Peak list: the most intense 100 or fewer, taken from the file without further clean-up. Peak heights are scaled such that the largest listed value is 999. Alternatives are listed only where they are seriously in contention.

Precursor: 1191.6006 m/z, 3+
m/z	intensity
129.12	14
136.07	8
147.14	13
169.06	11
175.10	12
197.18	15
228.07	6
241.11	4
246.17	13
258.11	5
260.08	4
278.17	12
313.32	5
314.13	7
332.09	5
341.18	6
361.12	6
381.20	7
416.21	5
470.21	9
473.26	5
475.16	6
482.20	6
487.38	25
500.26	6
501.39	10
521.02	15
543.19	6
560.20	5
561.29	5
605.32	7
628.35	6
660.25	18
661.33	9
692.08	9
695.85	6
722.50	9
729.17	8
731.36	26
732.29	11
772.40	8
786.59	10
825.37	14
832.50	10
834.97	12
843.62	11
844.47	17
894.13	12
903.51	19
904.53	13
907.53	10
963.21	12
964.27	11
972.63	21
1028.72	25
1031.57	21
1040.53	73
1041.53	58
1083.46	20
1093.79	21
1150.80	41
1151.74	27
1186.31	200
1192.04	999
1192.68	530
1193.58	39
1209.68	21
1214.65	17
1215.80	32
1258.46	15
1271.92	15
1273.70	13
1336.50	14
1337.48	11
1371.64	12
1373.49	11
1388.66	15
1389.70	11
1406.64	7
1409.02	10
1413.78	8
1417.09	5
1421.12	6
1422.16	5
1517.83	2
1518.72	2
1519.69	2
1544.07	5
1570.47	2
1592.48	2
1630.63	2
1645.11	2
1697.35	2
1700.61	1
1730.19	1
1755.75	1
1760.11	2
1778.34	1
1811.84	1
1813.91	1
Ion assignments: 175.10 -> y1+; 416.21 -> y3+; 487.38 -> y4+; 731.36 -> y6+; 832.50 -> y7+; 903.51 -> y8+; 1031.57 -> y9+; 1273.70 -> y11+; 1388.66 -> y12+; 1517.83 -> y13+; 228.07 -> b2+; 341.18 -> b3+; 470.21 -> b4+; 825.37 -> b7+; 1083.46 -> b9+; 1214.65 -> b10+; 722.50 -> b12++; 786.59 -> b13++; 1813.91 -> b15+; 907.53 -> b15++; 1028.72 -> b17++; 1150.80 -> b19++; 1271.92 -> b21++; 129.12 -> a1+; 313.32 -> a3+; 732.29 -> y6+ isotope; 904.53 -> y8+ isotope; 1389.70 -> y12+ isotope; 1518.72 -> y13+ isotope
Assignment: RALEQQVEEMKTQLEELEDELQATEDAKLR (almost certain)
Molecular formula: C149H250N42O57S; Calculated mass: 3571.7676 Da; Share of listed intensity explained: 14%; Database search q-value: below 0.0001; Protein: Myosin-9 (Myh9, Q8VDD5)

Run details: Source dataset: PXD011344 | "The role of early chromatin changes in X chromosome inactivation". Species sampled: Mus musculus. Sample details: strain: TX1072 female embryonic stem cell line or derived clone; material: embryonic stem cell nuclear extract; extract: anti-FLAG immunoprecipitation, on-bead digest. Proteins were proteolysed with trypsin. Mass spectrometer Orbitrap Fusion, fragmentation HCD. MS2 resolution: low (0.5 m/z tolerance).